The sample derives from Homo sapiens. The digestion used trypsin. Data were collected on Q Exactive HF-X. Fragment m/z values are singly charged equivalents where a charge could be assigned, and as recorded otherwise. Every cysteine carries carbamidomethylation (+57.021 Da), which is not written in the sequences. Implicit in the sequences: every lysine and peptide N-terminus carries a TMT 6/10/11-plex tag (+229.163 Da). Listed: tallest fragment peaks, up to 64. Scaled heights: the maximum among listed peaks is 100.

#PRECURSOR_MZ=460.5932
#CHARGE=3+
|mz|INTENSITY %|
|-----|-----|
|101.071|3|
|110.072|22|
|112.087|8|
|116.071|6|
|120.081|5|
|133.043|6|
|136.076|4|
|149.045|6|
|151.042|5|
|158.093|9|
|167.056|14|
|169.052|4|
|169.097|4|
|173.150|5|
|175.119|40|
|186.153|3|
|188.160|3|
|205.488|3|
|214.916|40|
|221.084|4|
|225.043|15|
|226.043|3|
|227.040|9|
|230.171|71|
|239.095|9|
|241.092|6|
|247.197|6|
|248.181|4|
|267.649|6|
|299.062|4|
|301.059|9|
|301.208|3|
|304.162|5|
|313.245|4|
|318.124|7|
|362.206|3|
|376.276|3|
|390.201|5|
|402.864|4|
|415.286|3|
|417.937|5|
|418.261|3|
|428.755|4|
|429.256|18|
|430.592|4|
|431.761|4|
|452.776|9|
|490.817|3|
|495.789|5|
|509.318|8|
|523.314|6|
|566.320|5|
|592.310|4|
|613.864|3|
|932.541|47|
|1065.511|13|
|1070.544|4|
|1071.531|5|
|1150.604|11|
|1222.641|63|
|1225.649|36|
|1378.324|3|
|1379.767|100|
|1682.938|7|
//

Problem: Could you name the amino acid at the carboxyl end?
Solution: Arginine, symbol R.

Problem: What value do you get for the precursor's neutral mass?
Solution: That works out to 1378.758 Da: (m/z − 1.00728) × 3.

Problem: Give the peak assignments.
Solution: 175.12 (y1) | 431.76 (y5^2) | 495.79 (y7^2) | 390.20 (b1) | 932.54 (b5) | 523.31 (b6^2) | 158.09 (y1-NH3) | 318.12 (y2-NH3) | 362.21 (a1) | 1379.77 (prec) | 112.09 (immonium R-NH3) | 133.04 (immonium C(cam)) | 230.17 (tag ion)

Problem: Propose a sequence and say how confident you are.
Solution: CGAGKICR
ID confidence: strong, 95%